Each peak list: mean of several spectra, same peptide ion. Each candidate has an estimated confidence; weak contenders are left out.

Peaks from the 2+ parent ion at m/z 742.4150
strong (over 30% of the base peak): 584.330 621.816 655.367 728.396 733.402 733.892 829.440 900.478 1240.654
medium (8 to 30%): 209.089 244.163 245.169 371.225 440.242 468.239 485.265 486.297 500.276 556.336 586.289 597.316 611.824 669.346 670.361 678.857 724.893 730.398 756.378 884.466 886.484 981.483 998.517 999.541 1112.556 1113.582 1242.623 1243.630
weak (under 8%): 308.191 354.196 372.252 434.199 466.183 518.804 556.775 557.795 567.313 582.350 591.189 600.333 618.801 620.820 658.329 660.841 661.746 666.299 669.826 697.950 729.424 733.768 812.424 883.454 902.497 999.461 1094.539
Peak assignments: {"y2": 244.163, "y3": 372.252, "y4": 486.297, "y5": 600.333, "y7": 728.396, "y8": 829.440, "y9": 900.478, "y10": 999.541, "y10(2+)": 500.276, "y11": 1113.582, "y12": 1242.623, "y12(2+)": 621.816, "b3": 371.225, "b4": 485.265, "b5": 584.330, "b6": 655.367, "b9": 884.466, "b10": 998.517, "b11": 1112.556, "b11(2+)": 556.775, "b12": 1240.654, "b12(2+)": 620.820, "b13(2+)": 669.346, "y8-NH3": 812.424, "y9-NH3": 883.454, "b3-NH3": 354.196, "b4-NH3": 468.239, "b5-NH3": 567.313, "b10-NH3": 981.483, "b11-H2O": 1094.539, "b12-H2O(2+)": 611.824, "b13-NH3(2+)": 660.841, "a5": 556.336, "parent-H2O(2+)": 733.402, "parent-NH3(2+)": 733.892, "y12 M+1": 1243.630}
Shortlist:
  KIENVATGANNKPK - 99%
Modified residues: none | Molecular formula: C63H110N20O21 | Theoretical neutral mass: 1482.8154 Da | Cleavages seen: 11 of 13

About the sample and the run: The sample was obtained from Zea mays. Fragmentation type: CID.